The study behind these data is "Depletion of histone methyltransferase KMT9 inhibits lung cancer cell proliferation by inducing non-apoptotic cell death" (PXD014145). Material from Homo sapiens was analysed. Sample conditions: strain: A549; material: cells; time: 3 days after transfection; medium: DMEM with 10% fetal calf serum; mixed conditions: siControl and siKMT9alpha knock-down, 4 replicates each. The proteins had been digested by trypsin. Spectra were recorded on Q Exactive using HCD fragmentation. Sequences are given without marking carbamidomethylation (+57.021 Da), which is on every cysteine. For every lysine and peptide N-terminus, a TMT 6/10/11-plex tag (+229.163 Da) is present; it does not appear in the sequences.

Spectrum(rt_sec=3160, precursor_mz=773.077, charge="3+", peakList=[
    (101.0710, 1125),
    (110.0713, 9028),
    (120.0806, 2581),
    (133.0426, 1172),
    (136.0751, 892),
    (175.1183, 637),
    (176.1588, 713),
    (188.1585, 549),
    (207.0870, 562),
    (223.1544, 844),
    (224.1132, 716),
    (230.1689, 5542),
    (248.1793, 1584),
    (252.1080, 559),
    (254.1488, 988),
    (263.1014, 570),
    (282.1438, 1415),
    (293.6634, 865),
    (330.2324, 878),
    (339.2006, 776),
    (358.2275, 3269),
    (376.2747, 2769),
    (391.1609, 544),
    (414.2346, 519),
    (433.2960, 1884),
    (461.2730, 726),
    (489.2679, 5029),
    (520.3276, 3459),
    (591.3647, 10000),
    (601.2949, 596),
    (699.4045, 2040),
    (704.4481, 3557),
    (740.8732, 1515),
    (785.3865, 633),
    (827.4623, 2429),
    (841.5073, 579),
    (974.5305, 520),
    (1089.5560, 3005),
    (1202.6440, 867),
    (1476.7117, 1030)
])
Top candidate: QMPLQFDLCNHIASGK
Confidence: 0.99
Modified residues: only the fixed ones; Share of listed intensity explained: 85%; Cleavages seen: 13 of 15; Organism: Homo sapiens; Neutral mass: 2316.209 Da; Residues whose order the peaks leave open: P3-L4, C9-N10
Annotated peaks:
y1: 376.2747
y2: 433.2960
y3: 520.3276
y4: 591.3647
y5: 704.4481
y6: 841.5073
b1: 358.2275
b2: 489.2679
b4: 699.4045
b5: 827.4623
b6: 974.5305
b7: 1089.5560
b8: 1202.6440
b10: 1476.7117
a1: 330.2324
a2: 461.2730
internal-NH-CO: 224.1132
internal-NH: 252.1080
internal-FD: 263.1014
internal-PLQ: 339.2006
internal-QFD: 391.1609
internal-PLQFD: 601.2949
Imm-Q: 101.0710
Imm-H: 110.0713
Imm-F: 120.0806
Imm-C(cam): 133.0426
whole tag: 230.1689